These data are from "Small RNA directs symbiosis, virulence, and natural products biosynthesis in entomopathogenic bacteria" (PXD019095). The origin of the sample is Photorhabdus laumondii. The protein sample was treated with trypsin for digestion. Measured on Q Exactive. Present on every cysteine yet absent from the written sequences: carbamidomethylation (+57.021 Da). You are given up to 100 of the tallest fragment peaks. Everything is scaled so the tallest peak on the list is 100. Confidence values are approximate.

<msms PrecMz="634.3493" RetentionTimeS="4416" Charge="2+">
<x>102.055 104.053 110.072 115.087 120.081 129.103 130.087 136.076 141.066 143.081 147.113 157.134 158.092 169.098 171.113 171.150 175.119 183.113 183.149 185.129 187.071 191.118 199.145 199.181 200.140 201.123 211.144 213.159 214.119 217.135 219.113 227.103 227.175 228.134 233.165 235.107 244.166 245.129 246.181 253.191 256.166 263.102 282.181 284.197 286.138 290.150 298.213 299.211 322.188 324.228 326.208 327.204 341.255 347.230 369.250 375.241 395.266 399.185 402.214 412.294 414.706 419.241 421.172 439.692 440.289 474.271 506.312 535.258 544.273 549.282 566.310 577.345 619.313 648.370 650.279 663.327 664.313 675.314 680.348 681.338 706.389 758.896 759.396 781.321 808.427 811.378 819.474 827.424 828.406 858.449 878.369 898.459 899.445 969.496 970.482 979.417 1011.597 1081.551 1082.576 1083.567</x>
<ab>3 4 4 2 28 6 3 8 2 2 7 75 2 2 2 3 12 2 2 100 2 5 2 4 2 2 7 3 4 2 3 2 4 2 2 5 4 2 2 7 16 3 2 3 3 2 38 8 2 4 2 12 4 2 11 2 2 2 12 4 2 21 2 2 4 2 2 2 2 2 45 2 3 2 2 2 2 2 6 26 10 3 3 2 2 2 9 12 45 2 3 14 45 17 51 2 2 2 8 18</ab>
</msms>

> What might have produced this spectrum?
ALLAAFN[+0.9840]FPFR
Reliability: 99%

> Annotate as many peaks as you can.
185.13 b2 | 157.13 a2 | 970.48 y8 | 566.31 y4 | 899.45 y7 | 828.41 y6 | 298.21 b3 | 120.08 immonium F | 681.34 y5 | 419.24 y3 | 1083.57 y9 | 256.17 internal LAA | 175.12 y1 | 402.21 y3-NH3 | 369.25 b4 | 299.21 b3 iso1 | 235.11 internal FN[+0.9840]-CO | 191.12 internal AF-CO | 341.26 a4 | 412.29 a5 | 199.18 internal LL-CO | 440.29 b5 | 227.18 internal LL | 263.10 internal FN[+0.9840] | 219.11 internal AF | 245.13 internal FP | 115.09 internal AA-CO | 322.19 y2 | 217.14 internal FP-CO | 549.28 y4-NH3 | 143.08 internal AA | 414.71 y6++ | 664.31 y5-NH3 | 158.09 y1-NH3 | 811.38 y6-NH3 | 290.15 internal AAF

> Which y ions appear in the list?
y1, y2, y3, y4, y5, y6, y7, y8 and y9.